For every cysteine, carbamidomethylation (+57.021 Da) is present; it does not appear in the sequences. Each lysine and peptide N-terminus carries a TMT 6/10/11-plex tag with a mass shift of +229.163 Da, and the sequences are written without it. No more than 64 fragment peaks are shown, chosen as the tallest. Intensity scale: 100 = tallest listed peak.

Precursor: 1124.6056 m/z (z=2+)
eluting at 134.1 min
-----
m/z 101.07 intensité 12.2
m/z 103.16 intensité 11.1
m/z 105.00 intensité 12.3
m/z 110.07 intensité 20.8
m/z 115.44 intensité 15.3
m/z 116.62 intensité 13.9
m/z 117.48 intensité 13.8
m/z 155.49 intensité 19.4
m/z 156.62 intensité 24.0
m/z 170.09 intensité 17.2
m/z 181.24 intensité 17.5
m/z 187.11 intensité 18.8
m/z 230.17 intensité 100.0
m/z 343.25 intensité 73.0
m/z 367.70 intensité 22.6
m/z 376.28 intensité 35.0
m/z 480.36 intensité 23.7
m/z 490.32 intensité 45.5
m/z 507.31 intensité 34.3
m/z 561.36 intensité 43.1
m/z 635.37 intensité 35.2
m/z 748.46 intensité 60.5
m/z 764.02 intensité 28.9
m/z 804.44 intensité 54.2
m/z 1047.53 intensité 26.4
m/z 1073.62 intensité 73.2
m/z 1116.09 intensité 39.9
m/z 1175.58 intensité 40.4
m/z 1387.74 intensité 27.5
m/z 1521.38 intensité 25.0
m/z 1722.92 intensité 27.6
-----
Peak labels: y1 +K 376.28, y2 +M 507.31, y3 +Q 635.37, y4 +I 748.46, y7 +PID 1073.62, y10 +EGQ 1387.74, b1 +I 343.25, b2 +F 490.32, b3 +A 561.36, b5 +QD 804.44, b8 +GEG 1047.53, b9 +Q 1175.58, parent-NH3++ 1116.09, intact tag 230.17
Matches:
1. IFAQDGEGQPIDIQMK (confident)
Modifications: only the fixed ones
Elemental formula: C94[13C]8H164N22[15N]2O30S
Theoretical neutral mass: 2247.1975 Da
Share of listed intensity explained: 68%
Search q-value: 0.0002

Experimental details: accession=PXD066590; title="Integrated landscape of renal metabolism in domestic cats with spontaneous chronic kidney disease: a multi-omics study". This sample is of Felis catus origin. Conditions of this sample: material: kidney cortex. Proteins were proteolysed with trypsin. Measured on Orbitrap Fusion Lumos.